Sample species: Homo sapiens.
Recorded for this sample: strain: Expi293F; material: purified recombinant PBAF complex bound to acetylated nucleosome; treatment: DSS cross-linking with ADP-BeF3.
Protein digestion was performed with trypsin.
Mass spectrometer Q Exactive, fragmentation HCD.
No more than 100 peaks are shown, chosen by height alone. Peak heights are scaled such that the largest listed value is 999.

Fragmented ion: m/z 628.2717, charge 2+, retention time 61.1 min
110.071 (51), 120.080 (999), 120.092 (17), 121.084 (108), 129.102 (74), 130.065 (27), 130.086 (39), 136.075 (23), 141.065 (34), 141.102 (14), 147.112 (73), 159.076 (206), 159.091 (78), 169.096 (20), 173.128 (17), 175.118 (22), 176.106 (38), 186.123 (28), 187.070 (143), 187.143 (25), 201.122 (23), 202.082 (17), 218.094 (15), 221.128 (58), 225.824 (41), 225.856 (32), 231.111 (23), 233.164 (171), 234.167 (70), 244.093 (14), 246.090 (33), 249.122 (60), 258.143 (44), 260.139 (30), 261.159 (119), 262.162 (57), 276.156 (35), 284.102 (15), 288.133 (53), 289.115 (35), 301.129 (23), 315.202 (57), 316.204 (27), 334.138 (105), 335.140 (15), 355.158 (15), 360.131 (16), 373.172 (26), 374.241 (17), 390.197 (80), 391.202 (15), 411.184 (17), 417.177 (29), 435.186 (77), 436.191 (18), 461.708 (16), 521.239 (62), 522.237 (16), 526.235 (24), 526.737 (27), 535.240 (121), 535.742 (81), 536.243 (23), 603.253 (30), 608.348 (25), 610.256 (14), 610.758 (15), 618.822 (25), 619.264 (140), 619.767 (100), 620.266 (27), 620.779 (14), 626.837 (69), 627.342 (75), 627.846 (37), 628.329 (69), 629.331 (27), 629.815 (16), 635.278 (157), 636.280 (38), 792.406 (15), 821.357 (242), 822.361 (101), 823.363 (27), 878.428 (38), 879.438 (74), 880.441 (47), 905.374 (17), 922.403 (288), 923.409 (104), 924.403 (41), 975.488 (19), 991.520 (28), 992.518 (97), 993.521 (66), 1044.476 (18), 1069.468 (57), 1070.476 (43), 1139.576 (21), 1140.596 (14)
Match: DAFTWNMNEK, probability 99%
Modifications: none; Chemical formula: C55H78N14O18S; Calculated mass: 1254.5339 Da; Error: -4.0 ppm; Intensity explained: 69%; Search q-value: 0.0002; Protein: SWI/SNF-related matrix-associated actin-dependent regulator of chromatin subfamily B member 1 (SMARCB1, Q12824); Organism: Homo sapiens; Order not fixed by the main ion series: D1-A2
Matched peaks: y1 (147.112); y2 (276.156); y3 (390.197); y4 (521.239); y5 (635.278); y6 (821.357); y6 2+ (411.184); y7 (922.403); y7 2+ (461.708); y8 (1069.468); y8 2+ (535.240); b2 (187.070); b3 (334.138); b4 (435.186); y1-H2O (129.102); y1-NH3 (130.086); y2-H2O (258.143); y3-NH3 (373.172); y7-NH3 (905.374); y8-H2O 2+ (526.235); b4-H2O (417.177); b5-H2O (603.253); a2 (159.076); precursor-H2O 2+ (619.264); internal NM-CO (218.094); internal FT-CO (221.128); internal FT-H2O (231.111); internal NE (244.093); internal NM (246.090); internal FT (249.122); internal TW-CO (260.139); internal TW (288.133); internal WN (301.129); internal NMN (360.131); immonium F (120.080); immonium W (159.091); immonium F 13C (121.084); b3 13C (335.140); y3 13C (391.202); b4 13C (436.191); y4 13C (522.237); y8-H2O 2+ 13C (526.737); y8 2+ 13C (535.742); y8 2+ 13C2 (536.243); precursor-H2O 2+ 13C (619.767); precursor-H2O 2+ 13C2 (620.266); y5 13C (636.280); y6 13C (822.361); y6 13C2 (823.363); y7 13C (923.409); y8 13C (1070.476)